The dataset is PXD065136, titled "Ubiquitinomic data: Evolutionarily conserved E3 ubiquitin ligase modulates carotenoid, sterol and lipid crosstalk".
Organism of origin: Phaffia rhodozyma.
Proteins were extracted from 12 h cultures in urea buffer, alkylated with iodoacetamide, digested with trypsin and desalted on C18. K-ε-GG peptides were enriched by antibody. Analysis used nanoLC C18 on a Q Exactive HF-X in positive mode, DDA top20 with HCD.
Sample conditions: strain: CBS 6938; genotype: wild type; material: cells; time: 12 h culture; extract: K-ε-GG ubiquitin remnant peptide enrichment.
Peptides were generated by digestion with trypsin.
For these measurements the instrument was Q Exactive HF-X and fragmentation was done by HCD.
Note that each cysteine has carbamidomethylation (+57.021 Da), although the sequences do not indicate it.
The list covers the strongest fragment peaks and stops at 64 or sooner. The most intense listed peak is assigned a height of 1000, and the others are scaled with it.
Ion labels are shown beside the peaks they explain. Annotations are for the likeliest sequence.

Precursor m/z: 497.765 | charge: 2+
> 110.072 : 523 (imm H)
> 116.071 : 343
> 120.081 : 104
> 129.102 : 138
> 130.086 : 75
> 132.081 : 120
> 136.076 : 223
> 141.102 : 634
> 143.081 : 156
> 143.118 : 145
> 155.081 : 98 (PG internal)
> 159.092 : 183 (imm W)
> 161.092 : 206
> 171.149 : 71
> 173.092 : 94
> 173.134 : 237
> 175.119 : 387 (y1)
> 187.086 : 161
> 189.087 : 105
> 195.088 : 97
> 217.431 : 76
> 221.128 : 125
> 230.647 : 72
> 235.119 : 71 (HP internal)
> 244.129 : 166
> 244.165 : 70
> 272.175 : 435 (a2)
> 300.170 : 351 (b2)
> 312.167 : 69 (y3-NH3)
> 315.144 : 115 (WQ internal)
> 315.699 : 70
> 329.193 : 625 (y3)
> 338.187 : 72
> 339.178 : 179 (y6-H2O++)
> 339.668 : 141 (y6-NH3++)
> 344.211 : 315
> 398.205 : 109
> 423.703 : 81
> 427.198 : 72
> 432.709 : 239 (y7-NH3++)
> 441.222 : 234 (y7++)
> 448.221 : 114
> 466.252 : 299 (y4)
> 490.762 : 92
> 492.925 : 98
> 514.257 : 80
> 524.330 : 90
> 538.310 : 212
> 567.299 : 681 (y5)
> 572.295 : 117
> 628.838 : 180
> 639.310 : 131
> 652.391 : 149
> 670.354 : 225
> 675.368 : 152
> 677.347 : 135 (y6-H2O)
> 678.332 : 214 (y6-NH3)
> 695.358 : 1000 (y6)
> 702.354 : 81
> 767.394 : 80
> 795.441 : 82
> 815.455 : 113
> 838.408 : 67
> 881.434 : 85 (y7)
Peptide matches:
1. LWQTHPGR (very strong)
Modifications: none | Elemental formula: C45H67N15O11 | Intensity explained: 49% | Bonds covered: 6 of 7 | Organism: Phaffia rhodozyma | Observed mass: 993.515 Da | Order not shown by the fragments: P6-G7